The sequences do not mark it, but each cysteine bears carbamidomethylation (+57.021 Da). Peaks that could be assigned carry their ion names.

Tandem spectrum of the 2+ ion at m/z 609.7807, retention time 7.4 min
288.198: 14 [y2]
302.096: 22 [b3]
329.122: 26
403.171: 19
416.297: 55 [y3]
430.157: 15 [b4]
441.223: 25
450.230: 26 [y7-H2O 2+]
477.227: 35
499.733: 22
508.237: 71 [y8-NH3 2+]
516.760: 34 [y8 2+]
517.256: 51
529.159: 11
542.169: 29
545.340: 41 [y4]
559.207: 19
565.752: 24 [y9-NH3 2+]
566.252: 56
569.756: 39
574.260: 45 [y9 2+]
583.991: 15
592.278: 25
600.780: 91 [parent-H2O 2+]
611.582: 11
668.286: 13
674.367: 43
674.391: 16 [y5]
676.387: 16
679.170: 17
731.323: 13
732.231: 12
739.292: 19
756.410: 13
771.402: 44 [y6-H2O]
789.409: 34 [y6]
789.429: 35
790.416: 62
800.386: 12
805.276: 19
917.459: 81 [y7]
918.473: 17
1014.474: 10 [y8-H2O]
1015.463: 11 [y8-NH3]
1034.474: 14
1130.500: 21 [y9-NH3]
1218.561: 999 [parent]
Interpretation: ADDQDEEKIR (firm)
Explained intensity: 71%
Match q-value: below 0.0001
Observed mass: 1217.547 Da

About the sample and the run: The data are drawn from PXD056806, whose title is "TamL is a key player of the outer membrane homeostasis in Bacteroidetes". Organism: Flavobacterium johnsoniae. The digestion used trypsin. Note that the instrument was timsTOF Pro.